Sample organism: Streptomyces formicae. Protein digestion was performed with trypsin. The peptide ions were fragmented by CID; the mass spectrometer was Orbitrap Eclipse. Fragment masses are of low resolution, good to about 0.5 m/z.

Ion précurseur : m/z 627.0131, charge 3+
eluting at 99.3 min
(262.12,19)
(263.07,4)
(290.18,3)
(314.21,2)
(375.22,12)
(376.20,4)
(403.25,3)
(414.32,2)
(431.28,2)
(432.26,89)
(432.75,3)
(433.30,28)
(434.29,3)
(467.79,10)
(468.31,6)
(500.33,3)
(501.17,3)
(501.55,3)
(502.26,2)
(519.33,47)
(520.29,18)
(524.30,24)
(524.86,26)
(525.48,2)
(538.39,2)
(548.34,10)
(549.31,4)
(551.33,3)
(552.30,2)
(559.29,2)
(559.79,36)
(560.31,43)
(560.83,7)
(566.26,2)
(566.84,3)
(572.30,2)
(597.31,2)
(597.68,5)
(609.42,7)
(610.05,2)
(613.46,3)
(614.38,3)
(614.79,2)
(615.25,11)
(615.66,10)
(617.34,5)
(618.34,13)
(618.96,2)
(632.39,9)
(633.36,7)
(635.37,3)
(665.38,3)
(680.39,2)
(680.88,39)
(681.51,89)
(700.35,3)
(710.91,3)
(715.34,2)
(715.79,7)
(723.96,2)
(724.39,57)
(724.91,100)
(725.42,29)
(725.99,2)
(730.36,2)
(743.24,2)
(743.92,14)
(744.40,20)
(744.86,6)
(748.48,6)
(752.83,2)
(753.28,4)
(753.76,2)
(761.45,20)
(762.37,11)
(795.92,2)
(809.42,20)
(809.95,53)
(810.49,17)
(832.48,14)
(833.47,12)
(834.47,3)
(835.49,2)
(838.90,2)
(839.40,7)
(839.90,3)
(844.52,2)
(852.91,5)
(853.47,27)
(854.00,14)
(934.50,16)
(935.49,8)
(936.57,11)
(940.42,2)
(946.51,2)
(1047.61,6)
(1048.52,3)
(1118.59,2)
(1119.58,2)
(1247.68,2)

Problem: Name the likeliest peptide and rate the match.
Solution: (tmtpro)-GWSLGELAELSGISR
Conf.: very strong, 99%

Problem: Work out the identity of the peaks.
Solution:
262.12,y2
375.22,y3
376.20,y3 13C
432.26,y4
467.79,b6++
519.33,y5
524.30,b7++
548.34,b2
549.31,b2 13C
560.31,b8++
615.25,b9-H2O++ or y6-NH3
617.34,b3-H2O
618.34,b3-NH3
632.39,y6
635.37,b3
680.88,b10++
724.39,b11++
743.92,b12-H2O++
748.48,b4
761.45,y7
762.37,y7 13C
809.42,b13++
832.48,y8
934.50,b6
935.49,b6 13C
1047.61,b7
1048.52,b7 13C
1118.59,b8
1247.68,b9

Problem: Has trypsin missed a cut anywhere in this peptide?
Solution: It has none.

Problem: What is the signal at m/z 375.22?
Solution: The m/z 375.22 peak is y3, meaning the last 3 residues (ISR), charge 1+.